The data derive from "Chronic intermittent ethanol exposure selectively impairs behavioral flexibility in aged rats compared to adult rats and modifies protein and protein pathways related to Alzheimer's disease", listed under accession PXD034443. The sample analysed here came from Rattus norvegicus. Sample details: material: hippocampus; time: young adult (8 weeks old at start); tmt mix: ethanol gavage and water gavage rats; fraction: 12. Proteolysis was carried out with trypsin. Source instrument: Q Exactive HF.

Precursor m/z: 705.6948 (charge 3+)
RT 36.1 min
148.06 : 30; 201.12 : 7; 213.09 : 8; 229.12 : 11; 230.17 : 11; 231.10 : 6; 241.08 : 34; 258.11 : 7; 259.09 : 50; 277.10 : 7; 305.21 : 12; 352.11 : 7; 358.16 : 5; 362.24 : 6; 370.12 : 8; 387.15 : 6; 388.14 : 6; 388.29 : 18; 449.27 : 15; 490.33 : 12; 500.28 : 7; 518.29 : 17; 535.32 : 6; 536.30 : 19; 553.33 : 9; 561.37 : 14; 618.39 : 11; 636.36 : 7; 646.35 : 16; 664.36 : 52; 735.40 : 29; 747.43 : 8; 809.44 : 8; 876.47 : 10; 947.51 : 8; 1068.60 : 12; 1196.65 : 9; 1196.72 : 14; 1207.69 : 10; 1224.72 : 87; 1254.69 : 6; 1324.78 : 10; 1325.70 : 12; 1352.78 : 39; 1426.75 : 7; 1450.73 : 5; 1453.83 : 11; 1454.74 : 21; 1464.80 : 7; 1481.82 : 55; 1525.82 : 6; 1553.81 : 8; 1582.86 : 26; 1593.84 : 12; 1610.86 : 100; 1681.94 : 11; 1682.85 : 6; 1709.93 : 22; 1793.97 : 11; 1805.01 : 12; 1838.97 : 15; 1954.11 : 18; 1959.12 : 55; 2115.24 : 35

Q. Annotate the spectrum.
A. 148.06: y1+ | 277.10: y2+ | 362.24: b1+ | 449.27: b2+ | 536.30: b3+ | 664.36: b4+ | 735.40: b5+ | 1224.72: b7+ | 1352.78: b8+ | 1481.82: b9+ | 1610.86: b10+ | 1709.93: b11+ | 1838.97: b12+ | 259.09: y2-H2O+ | 388.14: y3-H2O+ | 518.29: b3-H2O+ | 646.35: b4-H2O+ | 1207.69: b7-NH3+ | 1464.80: b9-NH3+ | 1593.84: b10-NH3+ | 636.36: a4+ | 1196.72: a7+ | 1324.78: a8+ | 1453.83: a9+ | 1582.86: a10+ | 1681.94: a11+ | 201.12: EV-CO internal | 229.12: EV internal | 258.11: QE internal | 358.16: EEV internal | 387.15: QEE internal | 490.33: GK(+304.21) internal | 561.37: K(+304.21)Q internal | 618.39: GK(+304.21)Q internal | 747.43: GK(+304.21)QE internal | 305.21: cleaved tag

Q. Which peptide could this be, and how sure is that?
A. (+304.21)-GSSQAGK(+304.21)QEEVEEE - almost certain, 99%

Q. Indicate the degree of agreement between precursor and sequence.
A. Expected m/z 705.6948; deviation +0.1 ppm.

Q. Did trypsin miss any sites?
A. Total missed: 1 (after K7).